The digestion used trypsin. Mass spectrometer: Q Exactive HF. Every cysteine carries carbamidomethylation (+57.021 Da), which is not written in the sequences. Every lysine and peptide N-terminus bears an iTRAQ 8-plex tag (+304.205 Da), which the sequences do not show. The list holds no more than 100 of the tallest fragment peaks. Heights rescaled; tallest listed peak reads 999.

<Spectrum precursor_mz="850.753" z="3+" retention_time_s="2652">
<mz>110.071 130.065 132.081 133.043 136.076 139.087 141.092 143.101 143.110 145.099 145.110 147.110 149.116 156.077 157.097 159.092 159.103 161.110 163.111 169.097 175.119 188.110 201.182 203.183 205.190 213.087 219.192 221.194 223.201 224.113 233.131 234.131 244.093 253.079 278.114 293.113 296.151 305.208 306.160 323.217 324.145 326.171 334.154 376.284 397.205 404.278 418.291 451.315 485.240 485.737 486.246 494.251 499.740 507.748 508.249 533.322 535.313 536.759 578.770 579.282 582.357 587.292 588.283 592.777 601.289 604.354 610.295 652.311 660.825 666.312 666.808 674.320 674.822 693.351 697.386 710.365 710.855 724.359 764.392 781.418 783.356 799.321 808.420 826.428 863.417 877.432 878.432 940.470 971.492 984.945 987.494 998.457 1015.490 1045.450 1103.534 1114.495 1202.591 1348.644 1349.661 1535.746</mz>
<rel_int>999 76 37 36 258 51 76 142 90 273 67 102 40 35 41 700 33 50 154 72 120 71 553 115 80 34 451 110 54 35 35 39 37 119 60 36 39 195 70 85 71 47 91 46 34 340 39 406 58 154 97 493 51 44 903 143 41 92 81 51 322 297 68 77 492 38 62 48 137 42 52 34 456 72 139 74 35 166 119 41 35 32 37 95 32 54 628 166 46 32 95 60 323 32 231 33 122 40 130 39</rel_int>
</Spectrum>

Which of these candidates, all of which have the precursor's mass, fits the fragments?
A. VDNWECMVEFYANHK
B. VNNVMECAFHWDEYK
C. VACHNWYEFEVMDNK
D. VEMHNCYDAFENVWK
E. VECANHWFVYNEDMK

E: VECANHWFVYNEDMK. Match counts for b and y ions: 2 for A, 2 for B, 3 for C, 3 for D and 21 for E.

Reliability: firm, 99%
Annotation: H immonium at 110.071 | C(cam) immonium at 133.043 | Y immonium at 136.076 | W immonium at 159.092 | int NE at 244.093 | int YN at 278.114 | int HW-CO at 296.151 | int WF-CO at 306.160 | int HW at 324.145 | int WF at 334.154 | a(1) at 376.284 | b(1) at 404.278 | y(1) at 451.315 | b(6)-NH3++ at 499.740 | b(6)++ at 508.249 | b(2) at 533.322 | y(2) at 582.357 | b(7)-NH3++ at 592.777 | b(7)++ at 601.289 | b(8)-NH3++ at 666.312 | b(8)-NH3++ iso1 at 666.808 | b(8)++ at 674.822 | b(3) at 693.351 | y(3) at 697.386 | b(9)++ at 724.359 | b(4) at 764.392 | y(4)-H2O at 808.420 | y(4) at 826.428 | b(5) at 878.432 | y(5) at 940.470 | b(13)++ at 984.945 | a(6) at 987.494 | b(6)-NH3 at 998.457 | b(6) at 1015.490 | y(6) at 1103.534 | y(7) at 1202.591 | b(8) at 1348.644 | y(8) at 1349.661 | y(9) at 1535.746